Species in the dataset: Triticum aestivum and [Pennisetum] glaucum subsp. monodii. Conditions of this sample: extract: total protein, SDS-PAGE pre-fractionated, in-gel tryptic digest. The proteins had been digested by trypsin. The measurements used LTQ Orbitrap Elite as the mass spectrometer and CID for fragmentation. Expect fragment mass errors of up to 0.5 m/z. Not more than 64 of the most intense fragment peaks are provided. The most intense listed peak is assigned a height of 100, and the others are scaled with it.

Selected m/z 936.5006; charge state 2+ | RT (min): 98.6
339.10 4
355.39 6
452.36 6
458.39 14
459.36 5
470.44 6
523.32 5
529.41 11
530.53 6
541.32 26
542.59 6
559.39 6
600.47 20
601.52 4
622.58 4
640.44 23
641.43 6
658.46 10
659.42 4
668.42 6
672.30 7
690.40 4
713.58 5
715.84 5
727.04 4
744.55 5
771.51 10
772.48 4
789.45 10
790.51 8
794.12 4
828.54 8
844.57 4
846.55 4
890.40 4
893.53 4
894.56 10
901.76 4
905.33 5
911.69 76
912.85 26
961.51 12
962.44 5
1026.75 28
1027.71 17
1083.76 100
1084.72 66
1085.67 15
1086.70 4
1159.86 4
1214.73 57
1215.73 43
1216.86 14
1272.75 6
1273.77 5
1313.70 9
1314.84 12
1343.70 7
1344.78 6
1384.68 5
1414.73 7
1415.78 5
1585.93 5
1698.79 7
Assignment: SVVSDAVMGDPTLAAGLLR (prob. 99%)
Modified residues: none
Elemental formula: C80H138N22O27S
Share of listed intensity explained: 81%
Source protein: Peroxidase (LOC123151125, A0A3B6RH96)
Position in protein: 46-64
Precursor neutral mass: 1870.987 Da
Marked peaks:
355.39	b4-H2O
458.39	y4
459.36	y4 13C
470.44	b5-H2O
529.41	y5
541.32	b6-H2O
542.59	y11^2+
559.39	b6
600.47	y6
601.52	y6 13C
640.44	b7-H2O
658.46	b7
659.42	b7 13C
713.58	y7
771.51	b8-H2O
772.48	b8-H2O 13C
789.45	b8
794.12	y16^2+
828.54	b9-H2O
846.55	b9
894.56	y9-NH3
911.69	y9
912.85	y9 13C
961.51	b10
962.44	b10 13C
1026.75	y10
1027.71	y10 13C
1083.76	y11
1084.72	y11 13C
1214.73	y12
1215.73	y12 13C
1272.75	b13
1273.77	b13 13C
1313.70	y13
1343.70	b14
1344.78	b14 13C
1414.73	b15
1415.78	b15 13C